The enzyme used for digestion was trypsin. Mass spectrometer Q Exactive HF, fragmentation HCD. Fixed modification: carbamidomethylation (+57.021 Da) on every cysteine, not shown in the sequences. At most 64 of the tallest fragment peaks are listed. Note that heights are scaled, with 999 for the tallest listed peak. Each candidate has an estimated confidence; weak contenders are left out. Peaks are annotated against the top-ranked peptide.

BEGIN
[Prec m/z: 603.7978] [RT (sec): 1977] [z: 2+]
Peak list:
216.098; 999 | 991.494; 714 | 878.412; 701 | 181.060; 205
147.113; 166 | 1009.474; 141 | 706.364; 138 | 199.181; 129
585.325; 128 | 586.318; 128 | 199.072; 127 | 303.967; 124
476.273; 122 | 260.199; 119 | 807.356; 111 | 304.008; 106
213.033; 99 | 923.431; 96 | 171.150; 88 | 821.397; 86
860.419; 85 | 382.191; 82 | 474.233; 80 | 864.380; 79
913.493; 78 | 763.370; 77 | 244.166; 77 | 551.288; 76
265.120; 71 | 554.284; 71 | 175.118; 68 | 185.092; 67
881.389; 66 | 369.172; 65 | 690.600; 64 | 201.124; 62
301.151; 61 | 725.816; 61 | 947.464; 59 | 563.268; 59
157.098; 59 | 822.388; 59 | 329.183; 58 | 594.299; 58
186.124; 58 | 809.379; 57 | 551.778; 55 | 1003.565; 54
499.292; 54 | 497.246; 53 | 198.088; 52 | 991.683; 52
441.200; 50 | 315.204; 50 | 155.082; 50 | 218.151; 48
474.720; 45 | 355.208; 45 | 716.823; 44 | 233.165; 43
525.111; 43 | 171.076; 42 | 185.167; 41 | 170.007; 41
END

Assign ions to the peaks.
147.113 y1 | 260.199 y2 | 476.273 y4 | 706.364 y6 | 821.397 y7 | 878.412 y8 | 991.494 y9 | 216.098 b2 | 329.183 b3 | 198.088 b2-H2O | 199.072 b2-NH3

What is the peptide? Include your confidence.
SQIGN(+0.98)TESELK
Assignment confidence: almost certain

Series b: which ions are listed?
b2 and b3.

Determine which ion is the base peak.
At m/z 216.098: b2, corresponding to the first 2 residues (SQ), charge 1+.

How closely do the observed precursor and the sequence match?
By calculation the m/z is 603.7961, which means an error of +2.9 ppm.